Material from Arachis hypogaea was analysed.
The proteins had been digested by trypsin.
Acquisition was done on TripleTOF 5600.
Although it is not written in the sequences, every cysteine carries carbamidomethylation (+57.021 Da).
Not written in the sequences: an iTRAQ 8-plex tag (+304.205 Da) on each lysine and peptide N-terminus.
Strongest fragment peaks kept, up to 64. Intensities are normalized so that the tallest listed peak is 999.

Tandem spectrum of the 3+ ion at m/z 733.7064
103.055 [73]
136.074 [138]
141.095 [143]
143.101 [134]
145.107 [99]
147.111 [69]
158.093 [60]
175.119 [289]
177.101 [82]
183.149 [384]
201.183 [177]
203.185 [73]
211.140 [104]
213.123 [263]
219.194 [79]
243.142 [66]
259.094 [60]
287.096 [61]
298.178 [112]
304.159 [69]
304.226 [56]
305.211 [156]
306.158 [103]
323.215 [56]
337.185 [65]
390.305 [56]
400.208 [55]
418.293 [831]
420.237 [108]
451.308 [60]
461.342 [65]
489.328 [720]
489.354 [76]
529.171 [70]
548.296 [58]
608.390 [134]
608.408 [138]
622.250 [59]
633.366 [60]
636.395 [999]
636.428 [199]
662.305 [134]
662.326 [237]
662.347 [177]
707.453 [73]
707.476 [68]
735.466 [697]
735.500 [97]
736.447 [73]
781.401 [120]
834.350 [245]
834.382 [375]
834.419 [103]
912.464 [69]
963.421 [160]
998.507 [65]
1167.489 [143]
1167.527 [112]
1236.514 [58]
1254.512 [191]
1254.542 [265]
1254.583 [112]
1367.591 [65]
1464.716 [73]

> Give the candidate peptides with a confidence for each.
* IAFVPISGFEGDNMIER	99%

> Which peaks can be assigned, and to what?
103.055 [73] none
136.074 [138] none
141.095 [143] none
143.101 [134] none
145.107 [99] none
147.111 [69] none
158.093 [60] y1-NH3
175.119 [289] y1
177.101 [82] none
183.149 [384] none
201.183 [177] none
203.185 [73] none
211.140 [104] none
213.123 [263] none
219.194 [79] none
243.142 [66] none
259.094 [60] none
287.096 [61] internal GDN
298.178 [112] internal PIS
304.159 [69] y2
304.226 [56] none
305.211 [156] tag ion
306.158 [103] none
323.215 [56] none
337.185 [65] none
390.305 [56] a1
400.208 [55] none
418.293 [831] b1
420.237 [108] none
451.308 [60] none
461.342 [65] a2
489.328 [720] b2
489.354 [76] none
529.171 [70] none
548.296 [58] y4
608.390 [134] none
608.408 [138] a3
622.250 [59] none
633.366 [60] none
636.395 [999] b3
636.428 [199] none
662.305 [134] none
662.326 [237] y5
662.347 [177] none
707.453 [73] none
707.476 [68] a4
735.466 [697] b4
735.500 [97] none
736.447 [73] none
781.401 [120] none
834.350 [245] none
834.382 [375] y7
834.419 [103] none
912.464 [69] none
963.421 [160] y8
998.507 [65] none
1167.489 [143] none
1167.527 [112] y10
1236.514 [58] y11-H2O
1254.512 [191] none
1254.542 [265] y11
1254.583 [112] none
1367.591 [65] none
1464.716 [73] none

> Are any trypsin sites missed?
There are none.